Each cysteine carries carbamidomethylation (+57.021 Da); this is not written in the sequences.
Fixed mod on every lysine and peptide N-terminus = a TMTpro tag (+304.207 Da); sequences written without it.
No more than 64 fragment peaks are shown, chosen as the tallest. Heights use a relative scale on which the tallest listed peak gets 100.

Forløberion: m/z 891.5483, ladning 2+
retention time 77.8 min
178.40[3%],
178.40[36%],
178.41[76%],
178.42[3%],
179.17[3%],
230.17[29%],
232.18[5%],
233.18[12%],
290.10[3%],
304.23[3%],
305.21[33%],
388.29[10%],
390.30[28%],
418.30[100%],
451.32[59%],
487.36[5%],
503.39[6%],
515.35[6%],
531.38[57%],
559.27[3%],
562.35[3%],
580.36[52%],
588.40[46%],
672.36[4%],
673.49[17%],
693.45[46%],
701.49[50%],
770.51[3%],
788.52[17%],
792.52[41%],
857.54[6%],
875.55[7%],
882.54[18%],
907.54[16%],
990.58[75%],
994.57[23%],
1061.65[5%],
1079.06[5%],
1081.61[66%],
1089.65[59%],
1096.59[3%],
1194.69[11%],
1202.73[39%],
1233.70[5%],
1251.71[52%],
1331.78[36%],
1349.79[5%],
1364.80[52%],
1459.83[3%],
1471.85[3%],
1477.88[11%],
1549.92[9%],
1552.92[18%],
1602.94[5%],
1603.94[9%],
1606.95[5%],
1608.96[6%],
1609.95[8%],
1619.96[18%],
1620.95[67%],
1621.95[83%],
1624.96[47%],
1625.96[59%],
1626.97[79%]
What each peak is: int SSD 290.10, intact tag 305.21, a1 390.30, b1 418.30, y1 451.32, a2 503.39, b2 531.38, y2-H2O 562.35, y2 580.36, b3 588.40, a4 673.49, y3 693.45, b4 701.49, b5-H2O 770.51, b5 788.52, y4 792.52, b6-H2O 857.54, b6 875.55, precursor-H2O^2+ 882.54, y5 907.54, b7 990.58, y6 994.57, a8 1061.65, y7 1081.61, b8 1089.65, y8 1194.69, b9 1202.73, y9-H2O 1233.70, y9 1251.71, b10 1331.78, y10 1364.80
Potential peptides:
1. LLGISSDVIEK	0.99
Modified residues: only the fixed ones
Elemental formula: C68[13C]14H142N14[15N]4O24
Theoretical neutral mass: 1781.0795 Da
Mass error: +1.4 ppm
Share of listed intensity explained: 62%
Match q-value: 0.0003
Measured neutral mass: 1781.082 Da
Order not fixed by the main ion series: none

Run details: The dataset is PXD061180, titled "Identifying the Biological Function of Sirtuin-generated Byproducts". Origin (species): Homo sapiens. Recorded for this sample: strain: HCT116; material: cell lysate; extract: soluble fraction after 48-58 °C heat gradient; multiplexed treatments: water control, O-acetyl-ADP-ribose, ADP-ribose, nicotinamide, NAD, AMP (1 mM each). Peptides were generated by digestion with trypsin. Tandem mass spectra were obtained on Orbitrap Fusion Lumos by means of HCD fragmentation.